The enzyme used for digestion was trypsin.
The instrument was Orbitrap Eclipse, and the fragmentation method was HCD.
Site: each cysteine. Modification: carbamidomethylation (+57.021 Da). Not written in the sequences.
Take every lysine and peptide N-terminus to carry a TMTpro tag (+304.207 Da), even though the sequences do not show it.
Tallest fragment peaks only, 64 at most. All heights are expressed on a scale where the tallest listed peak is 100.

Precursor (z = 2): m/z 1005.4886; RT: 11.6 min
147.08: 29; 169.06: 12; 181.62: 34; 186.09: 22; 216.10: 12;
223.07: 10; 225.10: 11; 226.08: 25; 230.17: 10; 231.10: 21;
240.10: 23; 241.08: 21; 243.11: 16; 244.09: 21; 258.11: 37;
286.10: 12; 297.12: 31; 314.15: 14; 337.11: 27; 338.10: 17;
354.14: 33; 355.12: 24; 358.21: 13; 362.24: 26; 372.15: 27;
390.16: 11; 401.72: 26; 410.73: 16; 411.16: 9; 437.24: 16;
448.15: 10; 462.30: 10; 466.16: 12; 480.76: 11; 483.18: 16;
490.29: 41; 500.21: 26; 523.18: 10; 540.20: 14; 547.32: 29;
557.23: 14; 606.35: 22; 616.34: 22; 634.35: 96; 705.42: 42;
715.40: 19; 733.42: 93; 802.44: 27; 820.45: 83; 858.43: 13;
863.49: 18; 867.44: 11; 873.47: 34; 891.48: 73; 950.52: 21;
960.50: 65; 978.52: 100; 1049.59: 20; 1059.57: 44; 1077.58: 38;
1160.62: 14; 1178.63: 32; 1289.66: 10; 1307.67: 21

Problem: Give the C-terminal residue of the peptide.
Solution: Glutamine (Q).

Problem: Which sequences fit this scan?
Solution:
1. GQGSVSASVTEGQQNEQ, 99%

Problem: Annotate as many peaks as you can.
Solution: 147.08 [y1], 186.09 [int. QG], 216.10 [int. NE-CO], 226.08 [int. NE-H2O], 231.10 [int. TE], 243.11 [int. QN], 244.09 [int. NE], 258.11 [y2-H2O], 314.15 [int. GQQ], 362.24 [b1], 372.15 [y3-H2O], 390.16 [y3], 462.30 [a2], 490.29 [b2], 500.21 [y4-H2O], 547.32 [b3], 606.35 [a4], 616.34 [b4-H2O], 634.35 [b4], 705.42 [a5], 715.40 [b5-H2O], 733.42 [b5], 802.44 [b6-H2O], 820.45 [b6], 863.49 [a7], 873.47 [b7-H2O], 891.48 [b7], 950.52 [a8], 960.50 [b8-H2O], 978.52 [b8], 1049.59 [a9], 1059.57 [b9-H2O], 1077.58 [b9], 1160.62 [b10-H2O], 1178.63 [b10], 1289.66 [b11-H2O], 1307.67 [b11]

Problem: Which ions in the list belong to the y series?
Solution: y1 and y3.

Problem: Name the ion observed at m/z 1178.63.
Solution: The signal at m/z 1178.63 is annotated b10: the first 10 residues (GQGSVSASVT), charge 1+.